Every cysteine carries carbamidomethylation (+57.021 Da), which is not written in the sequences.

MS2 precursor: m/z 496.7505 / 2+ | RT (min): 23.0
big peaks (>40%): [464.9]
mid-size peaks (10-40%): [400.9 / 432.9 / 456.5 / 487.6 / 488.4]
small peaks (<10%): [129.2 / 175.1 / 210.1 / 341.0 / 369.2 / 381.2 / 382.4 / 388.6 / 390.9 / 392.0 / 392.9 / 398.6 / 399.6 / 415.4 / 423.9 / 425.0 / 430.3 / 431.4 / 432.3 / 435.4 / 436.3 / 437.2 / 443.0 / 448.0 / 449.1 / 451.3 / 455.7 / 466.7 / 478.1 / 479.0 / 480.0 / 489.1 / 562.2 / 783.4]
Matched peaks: 431.4 y3, 432.9 b3, 487.6 p-H2O++, 562.2 b4
First choice: RM[+15.9949]EEQRK
Confidence: highly likely, 85%
Modifications: oxidation on M2 | Mass error: -0.5 ppm | Bond coverage: 2 of 6 | Protein match: Protein PRRC2C (Prrc2c, Q3TLH4) | Protein positions: 473-479 | Taxon: Mus musculus | Measured neutral mass: 991.486 Da

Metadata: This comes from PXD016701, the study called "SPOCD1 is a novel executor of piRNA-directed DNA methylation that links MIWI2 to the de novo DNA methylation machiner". The sample material stems from Mus musculus. Conditions of this sample: material: foetal testis; time: embryonic day 16.5; genotype: wild type; treatment: benzonase; extract: anti-HA immunoprecipitation. Digestion of the proteins employed trypsin. Acquired on Orbitrap Fusion Lumos with HCD. Fragments were measured at unit resolution, so match them within 0.5 m/z.